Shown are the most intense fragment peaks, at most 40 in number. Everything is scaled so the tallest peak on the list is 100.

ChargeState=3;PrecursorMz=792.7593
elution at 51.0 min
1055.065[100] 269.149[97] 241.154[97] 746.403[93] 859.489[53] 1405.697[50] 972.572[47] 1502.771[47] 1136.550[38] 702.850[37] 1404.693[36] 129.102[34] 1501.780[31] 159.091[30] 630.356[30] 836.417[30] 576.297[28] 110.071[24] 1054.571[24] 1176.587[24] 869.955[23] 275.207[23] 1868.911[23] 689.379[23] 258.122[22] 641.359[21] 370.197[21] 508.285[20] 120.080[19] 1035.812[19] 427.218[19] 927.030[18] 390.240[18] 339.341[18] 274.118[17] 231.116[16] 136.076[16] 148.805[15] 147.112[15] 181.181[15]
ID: (+26)-IETGVIHVGDEVELLGLGEDKK
Reliability: 75%
Could also be: something unlisted (prob. 25%)
Measured neutral mass: 2375.256 Da
Assignments:
b_2+ 269.149
a_2+ 241.154
y_7+ 746.403
y_8+ 859.489
b_13+ M+1 1405.697
y_9+ 972.572
y_14+ M+1 1502.771
b_13++ 702.850
b_13+ 1404.693
y_1-H2O+ 129.102
y_14+ 1501.780
y_5+ 576.297
immonium H 110.071
y_20++ 1054.571
b_11+ 1176.587
y_2+ 275.207
y_6+ 689.379
b_3+ 370.197
b_4+ 427.218
y_3+ 390.240
y_1+ 147.112

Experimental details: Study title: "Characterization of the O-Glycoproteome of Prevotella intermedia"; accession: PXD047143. Origin (species): Prevotella intermedia ATCC 25611 = DSM 20706. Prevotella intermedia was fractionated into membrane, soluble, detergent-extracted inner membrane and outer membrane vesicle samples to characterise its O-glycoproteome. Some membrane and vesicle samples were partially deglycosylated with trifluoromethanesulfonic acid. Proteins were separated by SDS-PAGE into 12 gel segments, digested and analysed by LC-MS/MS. Experimental condition: strain: ATCC 25611. Digestion protease: trypsin. Recorded on Orbitrap Fusion Lumos.